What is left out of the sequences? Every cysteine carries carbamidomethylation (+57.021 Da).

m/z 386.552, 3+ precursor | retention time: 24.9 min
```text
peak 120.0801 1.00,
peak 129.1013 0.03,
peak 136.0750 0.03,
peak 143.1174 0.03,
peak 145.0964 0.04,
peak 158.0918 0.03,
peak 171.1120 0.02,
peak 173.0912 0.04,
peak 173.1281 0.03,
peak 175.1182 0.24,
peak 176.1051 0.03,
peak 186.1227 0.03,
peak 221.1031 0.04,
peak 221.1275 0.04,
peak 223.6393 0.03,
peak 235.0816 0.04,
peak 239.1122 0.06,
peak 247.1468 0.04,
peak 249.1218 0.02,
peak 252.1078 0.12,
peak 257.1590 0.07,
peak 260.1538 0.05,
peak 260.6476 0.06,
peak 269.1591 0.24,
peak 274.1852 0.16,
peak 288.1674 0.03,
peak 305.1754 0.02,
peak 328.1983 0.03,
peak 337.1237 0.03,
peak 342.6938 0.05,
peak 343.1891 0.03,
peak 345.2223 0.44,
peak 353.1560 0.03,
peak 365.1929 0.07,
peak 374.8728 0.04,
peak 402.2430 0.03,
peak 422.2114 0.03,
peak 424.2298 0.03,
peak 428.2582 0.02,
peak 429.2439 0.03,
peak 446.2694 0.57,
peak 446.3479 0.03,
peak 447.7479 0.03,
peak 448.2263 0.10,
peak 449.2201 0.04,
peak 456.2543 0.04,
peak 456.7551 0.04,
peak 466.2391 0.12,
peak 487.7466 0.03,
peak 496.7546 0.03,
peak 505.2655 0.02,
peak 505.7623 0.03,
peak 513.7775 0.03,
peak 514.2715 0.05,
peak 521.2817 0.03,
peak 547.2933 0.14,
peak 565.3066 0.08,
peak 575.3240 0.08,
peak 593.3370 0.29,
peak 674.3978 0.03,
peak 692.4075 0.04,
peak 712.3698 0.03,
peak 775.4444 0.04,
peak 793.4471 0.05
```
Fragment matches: 120.0801 [immonium F] | 143.1174 [int(AV-CO)] | 145.0964 [int(TA-CO)] | 158.0918 [y1-NH3] | 171.1120 [int(AV)] | 173.0912 [int(TA)] | 175.1182 [y1] | 221.1031 [int(HT-H2O)] | 221.1275 [int(FT-CO)] | 223.6393 [y4²⁺] | 239.1122 [int(HT)] | 249.1218 [int(FT)] | 252.1078 [int(NH)] | 257.1590 [y2-NH3] | 274.1852 [y2] | 288.1674 [y5-H2O²⁺] | 328.1983 [y3-NH3] | 345.2223 [y3] | 353.1560 [int(NHT)] | 365.1929 [b3] | 428.2582 [y4-H2O] | 429.2439 [y4-NH3] | 446.2694 [y4] | 448.2263 [b4-H2O] | 456.7551 [y8-H2O²⁺] | 466.2391 [b4] | 513.7775 [y9-H2O²⁺] | 514.2715 [y9-NH3²⁺] | 547.2933 [b5-H2O] | 565.3066 [b5] | 575.3240 [y5-H2O] | 593.3370 [y5] | 674.3978 [y6-H2O] | 692.4075 [y6] | 712.3698 [b6] | 775.4444 [y7-H2O] | 793.4471 [y7]
Best hit: LNHTVFTAVR
Est. probability: 0.99
PTMs: none | Elemental formula: C52H84N16O14 | Theoretical neutral mass: 1156.6353 Da | Explained intensity: 79% | Bonds covered: 7 of 9 | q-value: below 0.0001 | Protein match: Caveolin-1 (cav-1, Q94051) | Position in protein: 137-146 | Order not shown by the fragments: L1-H3

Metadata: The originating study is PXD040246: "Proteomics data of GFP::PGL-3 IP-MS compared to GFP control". Species sampled: Caenorhabditis elegans. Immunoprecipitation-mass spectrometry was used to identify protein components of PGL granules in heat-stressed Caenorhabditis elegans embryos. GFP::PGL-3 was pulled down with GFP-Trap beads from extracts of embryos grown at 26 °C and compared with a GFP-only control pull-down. Recorded for this sample: material: embryos; treatment: heat stress (26 °C); extract: GFP-Trap immunoprecipitation. The enzyme used for digestion was trypsin. The mass spectrometer used was Orbitrap Exploris 480, with HCD as the fragmentation method.